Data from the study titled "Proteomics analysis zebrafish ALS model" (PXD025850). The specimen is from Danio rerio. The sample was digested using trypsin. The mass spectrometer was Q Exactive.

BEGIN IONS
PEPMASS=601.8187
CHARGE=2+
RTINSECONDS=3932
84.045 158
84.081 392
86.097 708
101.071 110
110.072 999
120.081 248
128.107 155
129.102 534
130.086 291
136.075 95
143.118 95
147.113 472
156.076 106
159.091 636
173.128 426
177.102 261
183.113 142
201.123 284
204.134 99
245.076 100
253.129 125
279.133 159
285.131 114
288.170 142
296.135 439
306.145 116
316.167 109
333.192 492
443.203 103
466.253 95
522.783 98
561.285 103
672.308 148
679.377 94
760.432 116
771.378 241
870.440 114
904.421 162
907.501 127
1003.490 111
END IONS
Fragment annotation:
Imm-Q-NH3	84.045
Imm-K-NH3	84.081
Imm-Q	101.071
Imm-H	110.072
Imm-F	120.081
y1-H2O+	129.102
y1-NH3+	130.086
y1+	147.113
Imm-W	159.091
int. HF	285.131
b3+	296.135
y2-NH3+	316.167
y2+	333.192
b4+	443.203
y8++	522.783
b6+	672.308
y6+	760.432
b7+	771.378
b8+	870.440
y7+	907.501
Candidate: TGHFTQVVWK
Chance of being right: 0.99
Mods: none
Backbone bonds with an ion: 7 of 9